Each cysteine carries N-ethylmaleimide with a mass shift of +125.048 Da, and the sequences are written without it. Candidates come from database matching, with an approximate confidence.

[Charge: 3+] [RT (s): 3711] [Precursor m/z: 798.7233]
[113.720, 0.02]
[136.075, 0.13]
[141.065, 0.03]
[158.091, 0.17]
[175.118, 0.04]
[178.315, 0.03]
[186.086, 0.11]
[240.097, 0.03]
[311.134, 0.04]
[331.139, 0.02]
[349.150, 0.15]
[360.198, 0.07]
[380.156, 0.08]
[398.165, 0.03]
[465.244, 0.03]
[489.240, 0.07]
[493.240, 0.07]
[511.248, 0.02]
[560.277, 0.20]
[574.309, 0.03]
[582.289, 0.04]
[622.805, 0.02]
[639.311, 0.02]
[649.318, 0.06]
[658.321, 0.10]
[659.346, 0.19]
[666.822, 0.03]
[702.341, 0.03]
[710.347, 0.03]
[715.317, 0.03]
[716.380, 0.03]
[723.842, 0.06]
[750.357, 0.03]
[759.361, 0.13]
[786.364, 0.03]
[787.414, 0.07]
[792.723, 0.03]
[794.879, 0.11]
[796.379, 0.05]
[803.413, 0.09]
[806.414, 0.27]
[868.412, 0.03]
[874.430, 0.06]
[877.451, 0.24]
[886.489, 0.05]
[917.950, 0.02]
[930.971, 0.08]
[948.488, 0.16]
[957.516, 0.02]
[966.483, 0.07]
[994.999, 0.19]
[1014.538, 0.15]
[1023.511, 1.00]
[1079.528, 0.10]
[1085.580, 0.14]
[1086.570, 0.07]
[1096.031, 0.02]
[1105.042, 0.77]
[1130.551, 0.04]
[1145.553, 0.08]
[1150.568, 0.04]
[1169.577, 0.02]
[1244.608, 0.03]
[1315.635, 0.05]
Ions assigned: 175.118 y1 +R; 360.198 y3 +GQ; 489.240 y4 +E; 560.277 y5 +A; 659.346 y6 +V; 806.414 y7 +F; 877.451 y8 +A; 948.488 y9 +A; 1079.528 y10 +M; 1150.568 y11 +A; 796.379 y16++; 874.430 y17++ +R; 930.971 y18++ +L; 966.483 y19++ +A; 994.999 y20++ +G; 1023.511 y21++ +G; 1105.042 y22++ +Y; 186.086 b2 +NA; 349.150 b3 +Y; 803.413 b8; 1244.608 b13; 622.805 b13++; 1315.635 b14 +A; 658.321 b14++; 723.842 b15++ +M; 759.361 b16++ +A; 794.879 b17++ +A; 868.412 b18++ +F; 917.950 b19++ +V; 1096.031 y22-H2O++; 331.139 b3-H2O; 649.318 b14-H2O++; 750.357 b16-H2O++; 786.364 b17-NH3++; 158.091 a2; 792.723 p-H2O+++; 136.075 imm(Y)
Proposed peptide: NAYGGALRPGEGTAMAAFVAEGQR
Match probability: 99%
Close rivals: none found
Calculated monoisotopic mass: 2393.1546 Da; Precursor error: -2.7 ppm; Intensity explained: 79%; Cleavages seen: 17 of 23; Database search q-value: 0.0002; Measured neutral mass: 2393.148 Da; Residues the ladder does not order: N1-A2, P9-T13, G22-Q23

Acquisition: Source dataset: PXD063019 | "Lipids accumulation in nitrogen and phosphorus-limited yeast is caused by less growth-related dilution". The study's record names Yarrowia lipolytica and Rhodotorula toruloides. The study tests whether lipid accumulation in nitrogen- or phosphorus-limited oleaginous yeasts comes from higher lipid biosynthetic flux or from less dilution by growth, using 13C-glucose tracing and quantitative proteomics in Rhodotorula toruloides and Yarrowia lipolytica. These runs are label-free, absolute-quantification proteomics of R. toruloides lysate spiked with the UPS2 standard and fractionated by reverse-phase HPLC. Sample conditions: strain: IFO0880; material: cells; method: label-free data-dependent acquisition, Orbitrap Fusion Lumos. The protein sample was treated with trypsin for digestion. Precursor fragmentation: HCD.